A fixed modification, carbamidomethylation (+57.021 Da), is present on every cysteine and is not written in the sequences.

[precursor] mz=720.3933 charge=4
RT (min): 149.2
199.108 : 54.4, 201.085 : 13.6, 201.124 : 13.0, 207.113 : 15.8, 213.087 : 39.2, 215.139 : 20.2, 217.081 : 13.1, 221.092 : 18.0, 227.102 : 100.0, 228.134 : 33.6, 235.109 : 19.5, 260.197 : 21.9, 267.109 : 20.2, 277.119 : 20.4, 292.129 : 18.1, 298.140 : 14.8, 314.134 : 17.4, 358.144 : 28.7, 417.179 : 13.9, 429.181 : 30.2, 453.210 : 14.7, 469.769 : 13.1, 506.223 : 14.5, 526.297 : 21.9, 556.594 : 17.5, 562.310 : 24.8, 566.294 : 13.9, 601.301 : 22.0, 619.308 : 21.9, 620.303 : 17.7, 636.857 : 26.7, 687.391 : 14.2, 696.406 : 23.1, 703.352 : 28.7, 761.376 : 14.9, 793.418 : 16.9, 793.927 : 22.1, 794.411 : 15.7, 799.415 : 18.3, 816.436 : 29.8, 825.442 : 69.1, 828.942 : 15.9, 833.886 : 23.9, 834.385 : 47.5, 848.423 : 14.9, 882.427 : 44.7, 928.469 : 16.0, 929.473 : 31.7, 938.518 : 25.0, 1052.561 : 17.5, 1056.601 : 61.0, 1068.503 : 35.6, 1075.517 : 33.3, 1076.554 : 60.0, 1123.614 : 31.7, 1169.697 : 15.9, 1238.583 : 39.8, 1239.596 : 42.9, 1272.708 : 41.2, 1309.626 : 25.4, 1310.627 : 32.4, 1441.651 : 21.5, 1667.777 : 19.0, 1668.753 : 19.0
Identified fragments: 453.210 -> y3 | 566.294 -> y4 | 703.352 -> y5 | 816.436 -> y6 | 1272.708 -> y10 | 636.857 -> y10(2+) | 687.391 -> y11(2+) | 793.418 -> y13(2+) | 828.942 -> y14(2+) | 696.406 -> b6 | 825.442 -> b7 | 938.518 -> b8 | 469.769 -> b8(2+) | 1052.561 -> b9 | 1123.614 -> b10 | 562.310 -> b10(2+) | 799.415 -> y6-NH3 | 314.134 -> internal PDT | 793.927 -> y13(2+) iso1
Peptide call: RLPTIDELNAVAPDTPVFILHLYDR
Probability correct: 99%
Alternatives: none
Mods: none; Formula: C132H208N34O38; Calculated mass: 2877.5389 Da; Neutral mass: 2877.544 Da; Order taken from the database: R1-D6, P13-D14, P16-I19, Y23-R25

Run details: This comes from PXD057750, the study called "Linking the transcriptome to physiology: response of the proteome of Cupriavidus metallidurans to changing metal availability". The analysed material came from Cupriavidus metallidurans CH34. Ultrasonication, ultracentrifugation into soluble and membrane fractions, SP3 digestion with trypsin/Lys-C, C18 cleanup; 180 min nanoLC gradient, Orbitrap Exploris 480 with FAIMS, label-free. Sample details: medium: Tris-buffered mineral salt medium with sodium gluconate. The protease here was trypsin. For these measurements the instrument was Orbitrap Exploris 480 and fragmentation was done by HCD.